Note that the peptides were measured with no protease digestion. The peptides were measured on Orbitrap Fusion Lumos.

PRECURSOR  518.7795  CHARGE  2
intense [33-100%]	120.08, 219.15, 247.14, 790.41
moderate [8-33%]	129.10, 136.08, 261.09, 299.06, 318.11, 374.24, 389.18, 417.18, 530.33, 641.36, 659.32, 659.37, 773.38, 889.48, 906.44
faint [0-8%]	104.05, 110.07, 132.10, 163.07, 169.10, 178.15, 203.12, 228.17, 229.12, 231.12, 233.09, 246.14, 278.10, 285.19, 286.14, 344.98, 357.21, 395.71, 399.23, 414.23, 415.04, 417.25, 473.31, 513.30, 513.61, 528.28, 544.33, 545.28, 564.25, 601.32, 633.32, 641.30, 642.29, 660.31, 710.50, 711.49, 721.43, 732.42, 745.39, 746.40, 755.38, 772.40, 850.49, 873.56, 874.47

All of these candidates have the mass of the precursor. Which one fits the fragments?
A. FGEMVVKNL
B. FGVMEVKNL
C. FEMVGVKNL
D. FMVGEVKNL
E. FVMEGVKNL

E fits best. Matches (b and y ions) = 6 for A, 6 for B, 7 for C, 7 for D and 11 for E.

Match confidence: 99%
Matched peaks: 132.10 -> y1, 246.14 -> y2, 374.24 -> y3, 473.31 -> y4, 530.33 -> y5, 659.37 -> y6, 790.41 -> y7, 395.71 -> y7^2, 889.48 -> y8, 247.14 -> b2, 564.25 -> b5, 229.12 -> y2-NH3, 357.21 -> y3-NH3, 513.30 -> y5-NH3, 641.36 -> y6-H2O, 772.40 -> y7-H2O, 773.38 -> y7-NH3, 219.15 -> a2, 203.12 -> int VM-CO, 228.17 -> int VK, 231.12 -> int VM, 233.09 -> int ME-CO, 261.09 -> int ME, 285.19 -> int GVK, 286.14 -> int EGV, 318.11 -> int MEG, 399.23 -> int GVKN, 414.23 -> int EGVK, 417.18 -> int VMEG, 104.05 -> imm(M), 120.08 -> imm(F)